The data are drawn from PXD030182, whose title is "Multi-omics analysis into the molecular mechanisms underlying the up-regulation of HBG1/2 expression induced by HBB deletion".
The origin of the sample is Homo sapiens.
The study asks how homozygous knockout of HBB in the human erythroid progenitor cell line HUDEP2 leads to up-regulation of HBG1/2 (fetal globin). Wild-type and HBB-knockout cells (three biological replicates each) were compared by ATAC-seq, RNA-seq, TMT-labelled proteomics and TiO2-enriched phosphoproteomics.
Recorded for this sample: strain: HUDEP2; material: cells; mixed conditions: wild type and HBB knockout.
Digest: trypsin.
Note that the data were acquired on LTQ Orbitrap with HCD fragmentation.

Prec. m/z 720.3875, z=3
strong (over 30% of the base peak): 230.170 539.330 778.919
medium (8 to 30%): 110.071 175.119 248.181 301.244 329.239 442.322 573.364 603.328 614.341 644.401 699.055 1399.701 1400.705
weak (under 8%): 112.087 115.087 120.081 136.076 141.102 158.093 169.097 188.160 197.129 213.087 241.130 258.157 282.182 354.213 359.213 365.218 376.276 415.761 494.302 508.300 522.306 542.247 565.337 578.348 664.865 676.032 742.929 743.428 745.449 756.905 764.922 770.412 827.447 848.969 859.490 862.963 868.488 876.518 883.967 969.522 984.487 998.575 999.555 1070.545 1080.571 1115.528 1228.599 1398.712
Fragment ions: y1 +R 175.119 | y5 603.328 | b1 +[TMT6plex]-V 329.239 | b2 +L 442.322 | b3 +M 573.364 | b4 +A 644.401 | b5 +T 745.449 | b6 +N 859.490 | b7^2 +R 508.300 | b9^2 +PD 614.341 | b10^2 +T 664.865 | b12^2 +LD 778.919 | b13^2 +P 827.447 | b14^2 +A 862.963 | y1-17 158.093 | y2-64 258.157 | y5-64 539.330 | y8-64 868.488 | y10-64 1080.571 | b7-17 998.575 | b12-17^2 770.412 | a1 301.244 | prec-64^3 699.055 | PAL internal 282.182 | PDTLD internal 542.247 | imm(R-17) 112.087 | whole tag 230.170
Call: [TMT6plex]-VLMATNRPDTLDPALM[Oxidation]R
Confidence: 0.99
Modifications: a TMT 6/10/11-plex tag on the N-terminus and oxidation on M16
Chemical formula: C89[13C]4H160N25[15N]O28S2
Intensity explained: 71%
Species: Homo sapiens